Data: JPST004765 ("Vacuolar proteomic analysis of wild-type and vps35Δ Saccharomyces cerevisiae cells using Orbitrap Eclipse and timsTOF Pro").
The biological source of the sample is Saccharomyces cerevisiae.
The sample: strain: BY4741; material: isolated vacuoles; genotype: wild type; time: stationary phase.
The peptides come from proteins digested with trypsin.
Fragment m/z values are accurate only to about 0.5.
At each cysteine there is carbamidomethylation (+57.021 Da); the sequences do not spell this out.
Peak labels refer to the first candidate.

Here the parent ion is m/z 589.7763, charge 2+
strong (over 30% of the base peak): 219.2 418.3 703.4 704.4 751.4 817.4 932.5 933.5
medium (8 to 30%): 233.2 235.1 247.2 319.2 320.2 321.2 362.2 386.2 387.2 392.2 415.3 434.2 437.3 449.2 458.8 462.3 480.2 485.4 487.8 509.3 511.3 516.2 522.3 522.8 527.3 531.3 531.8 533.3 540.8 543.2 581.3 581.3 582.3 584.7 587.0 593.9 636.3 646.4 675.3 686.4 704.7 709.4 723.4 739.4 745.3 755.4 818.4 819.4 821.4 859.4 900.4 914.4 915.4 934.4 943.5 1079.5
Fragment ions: 319.2 -> y2 +HY | 418.3 -> y3 +V | 703.4 -> y6 +GID | 817.4 -> y7 +N | 932.5 -> y8 +D | 1079.5 -> y9 +F | 247.2 -> b2 +VF | 362.2 -> b3 +D | 914.4 -> y8-H2O | 219.2 -> a2 | 516.2 -> b5-NH3 or y4-NH3 | 533.3 -> y4 or b5 | 646.4 -> y5 or b6 | 818.4 -> y7 iso1 | 933.5 -> y8 iso1
Possible identities:
1. VFDNGIDVHY | 99%
PTMs: none | Molecular formula: C54H75N13O17 | Calculated monoisotopic mass: 1177.5404 Da | Error: -2.0 ppm | Intensity explained: 46% | Bond coverage: 6 of 9 | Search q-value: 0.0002 | Protein: Probable metabolite transport protein YDR387C (YDR387C, Q04162) | Position in protein: 540-549